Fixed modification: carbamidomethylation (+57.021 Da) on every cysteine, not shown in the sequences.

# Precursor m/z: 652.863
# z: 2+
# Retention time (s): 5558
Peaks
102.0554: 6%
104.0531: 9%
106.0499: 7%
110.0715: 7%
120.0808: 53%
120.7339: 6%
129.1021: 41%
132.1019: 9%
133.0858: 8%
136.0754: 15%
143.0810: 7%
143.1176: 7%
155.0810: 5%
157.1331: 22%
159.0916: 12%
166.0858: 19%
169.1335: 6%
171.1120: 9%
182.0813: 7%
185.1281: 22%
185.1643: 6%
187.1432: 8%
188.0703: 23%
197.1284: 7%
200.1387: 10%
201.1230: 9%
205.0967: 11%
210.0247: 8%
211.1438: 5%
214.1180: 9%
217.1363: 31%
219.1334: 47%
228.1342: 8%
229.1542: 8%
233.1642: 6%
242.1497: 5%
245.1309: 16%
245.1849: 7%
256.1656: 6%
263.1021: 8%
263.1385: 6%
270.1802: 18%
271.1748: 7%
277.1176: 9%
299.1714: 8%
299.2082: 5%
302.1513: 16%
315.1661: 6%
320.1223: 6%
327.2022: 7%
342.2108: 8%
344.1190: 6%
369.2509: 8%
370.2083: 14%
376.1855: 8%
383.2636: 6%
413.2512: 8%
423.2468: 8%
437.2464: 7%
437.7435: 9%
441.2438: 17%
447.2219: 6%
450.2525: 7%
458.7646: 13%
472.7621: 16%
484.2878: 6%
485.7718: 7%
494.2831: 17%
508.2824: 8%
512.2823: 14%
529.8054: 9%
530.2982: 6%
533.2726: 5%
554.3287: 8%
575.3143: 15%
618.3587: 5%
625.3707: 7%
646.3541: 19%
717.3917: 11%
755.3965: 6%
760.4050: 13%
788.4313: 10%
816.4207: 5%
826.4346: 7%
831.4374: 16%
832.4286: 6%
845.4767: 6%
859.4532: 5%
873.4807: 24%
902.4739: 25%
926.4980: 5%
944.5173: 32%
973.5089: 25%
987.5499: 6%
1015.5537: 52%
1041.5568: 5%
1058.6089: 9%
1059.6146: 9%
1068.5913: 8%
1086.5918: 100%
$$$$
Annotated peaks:
- y1 +S, 106.0499
- y2 +I, 219.1334
- b2 +AK, 200.1387
- b3 +D, 315.1661
- b5 +FL, 575.3143
- b6 +A, 646.3541
- b9 +GGI, 873.4807
- b9++, 437.2464
- b10 +A, 944.5173
- b10++, 472.7621
- b11 +A, 1015.5537
- b11++, 508.2824
- b12 +A, 1086.5918
- y2-H2O, 201.1230
- a6, 618.3587
- int(AAA), 214.1180
- int(GGI), 228.1342
- int(LAG), 242.1497
- int(IAA), 256.1656
- int(LAGG), 299.1714
- int(IAAA), 327.2022
- int(DFL), 376.1855
- int(DFLA), 447.2219
- imm F, 120.0808
Assignment: AKDFLAGGIAAAIS, 0.99
PTMs: none; Formula: C59H97N15O18; Calculated monoisotopic mass: 1303.7136 Da; Intensity explained: 37%; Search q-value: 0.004; Organism: Homo sapiens; Specificity: one end was not made by the enzyme; Residues whose order the peaks leave open: A1-K2, F4-L5, G7-I9

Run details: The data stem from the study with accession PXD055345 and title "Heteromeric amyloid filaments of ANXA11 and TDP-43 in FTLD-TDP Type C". Biological source: Homo sapiens. Experimental condition: material: prefrontal cortex, sarkosyl-insoluble filament extract; clinical group: FTLD-TDP type C; extract: sarkosyl-insoluble, chymotrypsin digest; fraction: 1. Proteolysis was carried out with chymotrypsin. The fragmentation method was HCD, and the measurements were made on Q Exactive Plus.